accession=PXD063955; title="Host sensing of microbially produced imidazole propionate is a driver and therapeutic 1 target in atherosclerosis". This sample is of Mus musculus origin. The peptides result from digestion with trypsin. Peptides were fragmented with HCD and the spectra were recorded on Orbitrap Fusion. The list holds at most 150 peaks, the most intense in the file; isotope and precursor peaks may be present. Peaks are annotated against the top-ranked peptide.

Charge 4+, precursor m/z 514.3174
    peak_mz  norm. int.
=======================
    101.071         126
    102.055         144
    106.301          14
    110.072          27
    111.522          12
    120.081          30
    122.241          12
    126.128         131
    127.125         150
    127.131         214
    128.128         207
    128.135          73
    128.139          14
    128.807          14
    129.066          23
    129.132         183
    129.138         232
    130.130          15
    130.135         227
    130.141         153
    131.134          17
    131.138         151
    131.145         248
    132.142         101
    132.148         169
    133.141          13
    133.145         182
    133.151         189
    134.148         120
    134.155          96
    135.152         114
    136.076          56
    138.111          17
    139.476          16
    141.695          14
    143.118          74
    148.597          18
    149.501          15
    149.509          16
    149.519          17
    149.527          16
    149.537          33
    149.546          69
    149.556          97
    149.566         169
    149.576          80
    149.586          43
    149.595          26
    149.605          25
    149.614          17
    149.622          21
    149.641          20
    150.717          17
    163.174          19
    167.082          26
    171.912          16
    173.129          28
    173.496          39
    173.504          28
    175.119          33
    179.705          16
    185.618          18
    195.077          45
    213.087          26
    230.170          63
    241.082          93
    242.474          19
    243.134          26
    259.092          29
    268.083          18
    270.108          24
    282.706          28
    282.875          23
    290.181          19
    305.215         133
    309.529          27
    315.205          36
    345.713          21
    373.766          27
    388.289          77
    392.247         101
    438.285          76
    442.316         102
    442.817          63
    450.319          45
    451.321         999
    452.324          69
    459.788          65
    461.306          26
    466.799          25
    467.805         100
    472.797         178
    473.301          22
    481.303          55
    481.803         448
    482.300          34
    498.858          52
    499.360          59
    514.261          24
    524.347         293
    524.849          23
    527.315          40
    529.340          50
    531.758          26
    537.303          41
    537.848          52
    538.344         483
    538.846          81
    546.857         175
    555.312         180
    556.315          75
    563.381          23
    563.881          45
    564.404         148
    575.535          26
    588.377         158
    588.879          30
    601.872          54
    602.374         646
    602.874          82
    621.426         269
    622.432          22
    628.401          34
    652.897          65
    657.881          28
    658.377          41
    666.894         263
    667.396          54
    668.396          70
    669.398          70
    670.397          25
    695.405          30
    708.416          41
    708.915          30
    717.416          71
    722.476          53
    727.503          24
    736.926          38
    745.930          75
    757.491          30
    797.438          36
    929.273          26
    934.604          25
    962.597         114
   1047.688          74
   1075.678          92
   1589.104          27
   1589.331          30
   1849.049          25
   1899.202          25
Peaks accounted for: 451.32 = y1; 564.40 = y2; 282.71 = y2++; 621.43 = y3; 722.48 = y4; 438.29 = b5++; 962.60 = b6; 481.80 = b6++; 1075.68 = b7; 538.34 = b7++; 602.37 = b8++; 666.89 = b9++; 717.42 = b10++; 745.93 = b11++; 757.49 = b4-NH3; 472.80 = b6-H2O++; 529.34 = b7-H2O++; 658.38 = b9-NH3++; 708.42 = b10-H2O++; 736.93 = b11-H2O++; 934.60 = a6; 1047.69 = a7; 101.07 = Imm-Q; 102.06 = Imm-E; 305.22 = intact tag; 126.13 = reporter ion; 127.13 = reporter ion; 127.13 = reporter ion; 128.13 = reporter ion; 128.14 = reporter ion; 128.14 = reporter ion; 129.13 = reporter ion; 129.14 = reporter ion; 130.13 = reporter ion; 130.14 = reporter ion; 130.14 = reporter ion; 131.13 = reporter ion; 131.14 = reporter ion; 131.15 = reporter ion; 132.14 = reporter ion; 132.15 = reporter ion; 133.14 = reporter ion; 133.15 = reporter ion; 133.15 = reporter ion; 134.15 = reporter ion; 134.16 = reporter ion; 135.15 = reporter ion; 452.32 = y1 isotope; 473.30 = b6-H2O++ isotope; 482.30 = b6++ isotope; 538.85 = b7++ isotope; 602.87 = b8++ isotope; 622.43 = y3 isotope; 667.40 = b9++ isotope; 708.92 = b10-H2O++ isotope
Leading candidate: (+304.21)-RLTVTSLQETGLK(+304.21)
Estimated confidence: 99%
Mods: a TMTpro tag on the N-terminus and a TMTpro tag on K13
Precursor mass error: +0.6 ppm
Backbone bonds with an ion: 8 of 12
Species: Mus musculus
Neutral mass: 2053.240 Da
Order not fixed by the main ion series: R1-T5